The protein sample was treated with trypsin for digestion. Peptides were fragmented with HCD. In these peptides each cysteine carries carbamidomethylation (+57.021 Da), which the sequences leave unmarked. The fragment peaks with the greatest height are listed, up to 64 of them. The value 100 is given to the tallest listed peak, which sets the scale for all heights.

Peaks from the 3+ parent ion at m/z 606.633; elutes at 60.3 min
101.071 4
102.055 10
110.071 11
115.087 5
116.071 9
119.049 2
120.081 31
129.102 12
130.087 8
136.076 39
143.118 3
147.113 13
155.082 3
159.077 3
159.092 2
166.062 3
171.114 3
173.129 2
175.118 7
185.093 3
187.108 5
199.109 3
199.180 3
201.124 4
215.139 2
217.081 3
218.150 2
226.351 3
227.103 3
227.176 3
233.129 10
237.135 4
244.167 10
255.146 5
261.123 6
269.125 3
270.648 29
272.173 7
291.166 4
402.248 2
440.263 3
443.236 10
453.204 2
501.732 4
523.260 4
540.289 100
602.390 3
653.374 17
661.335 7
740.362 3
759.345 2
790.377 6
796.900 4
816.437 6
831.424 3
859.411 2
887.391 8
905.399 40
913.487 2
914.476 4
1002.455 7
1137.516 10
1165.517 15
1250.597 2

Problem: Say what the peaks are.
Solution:
175.118: y1
272.173: y2
443.236: y4
540.289: y5
270.648: y5++
653.374: y6
816.437: y7
913.487: y8
661.335: b5
790.377: b6
905.399: b7
453.204: b7++
1002.455: b8
501.732: b8++
1165.517: b9
255.146: y2-NH3
523.260: y5-NH3
887.391: b7-H2O
1137.516: a9
155.082: int(PG)
233.129: int(PY-CO)
261.123: int(PY)
269.125: int(PGN)
102.055: immonium E
120.081: immonium F
136.076: immonium Y

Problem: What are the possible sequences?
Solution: FRDLEEDPYLPGNPR (very high, 99%)